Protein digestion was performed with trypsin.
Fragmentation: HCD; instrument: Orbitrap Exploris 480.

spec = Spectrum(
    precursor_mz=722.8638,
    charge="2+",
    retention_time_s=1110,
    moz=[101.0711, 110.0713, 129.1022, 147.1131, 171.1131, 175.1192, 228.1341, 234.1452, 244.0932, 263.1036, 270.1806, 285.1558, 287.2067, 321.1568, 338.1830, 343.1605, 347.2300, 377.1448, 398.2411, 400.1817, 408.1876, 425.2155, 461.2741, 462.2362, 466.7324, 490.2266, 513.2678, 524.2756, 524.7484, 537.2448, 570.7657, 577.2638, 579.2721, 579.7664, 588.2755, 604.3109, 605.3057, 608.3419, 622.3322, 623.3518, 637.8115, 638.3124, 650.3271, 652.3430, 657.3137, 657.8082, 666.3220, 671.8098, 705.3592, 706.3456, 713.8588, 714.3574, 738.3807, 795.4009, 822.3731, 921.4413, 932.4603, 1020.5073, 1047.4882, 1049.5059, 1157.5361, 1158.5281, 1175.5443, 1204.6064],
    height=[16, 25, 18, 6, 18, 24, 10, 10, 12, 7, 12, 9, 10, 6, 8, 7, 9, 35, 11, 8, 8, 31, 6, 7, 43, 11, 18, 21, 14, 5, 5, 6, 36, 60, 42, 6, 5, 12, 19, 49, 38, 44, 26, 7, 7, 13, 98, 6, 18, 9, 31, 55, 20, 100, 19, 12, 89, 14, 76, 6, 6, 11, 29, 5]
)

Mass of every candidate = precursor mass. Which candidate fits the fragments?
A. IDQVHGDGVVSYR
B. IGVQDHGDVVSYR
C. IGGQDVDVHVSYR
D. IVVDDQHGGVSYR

Answer: B

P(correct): 99%
Peak annotations: 101.0711 [immonium Q], 110.0713 [immonium H], 171.1131 [b_2], 175.1192 [y_1], 228.1341 [internal VQ], 244.0932 [internal QD], 270.1806 [b_3], 285.1558 [internal GVQ], 321.1568 [y_2-NH3], 338.1830 [y_2], 343.1605 [internal VQD], 398.2411 [b_4], 400.1817 [internal GVQD], 408.1876 [y_3-NH3], 425.2155 [y_3], 466.7324 [y_8^2], 513.2678 [b_5], 579.2721 [y_10-H2O^2], 579.7664 [y_10-NH3^2], 588.2755 [y_10^2], 622.3322 [a_6], 623.3518 [y_5], 637.8115 [y_11^2], 638.3124 [y_11^2+i], 650.3271 [b_6], 657.3137 [y_12-H2O^2], 657.8082 [y_12-NH3^2], 666.3220 [y_12^2], 713.8588 [parent-H2O^2], 714.3574 [parent-NH3^2], 738.3807 [y_6], 795.4009 [y_7], 822.3731 [b_8], 921.4413 [b_9], 932.4603 [y_8], 1020.5073 [b_10], 1047.4882 [y_9], 1157.5361 [y_10-H2O], 1158.5281 [y_10-NH3], 1175.5443 [y_10]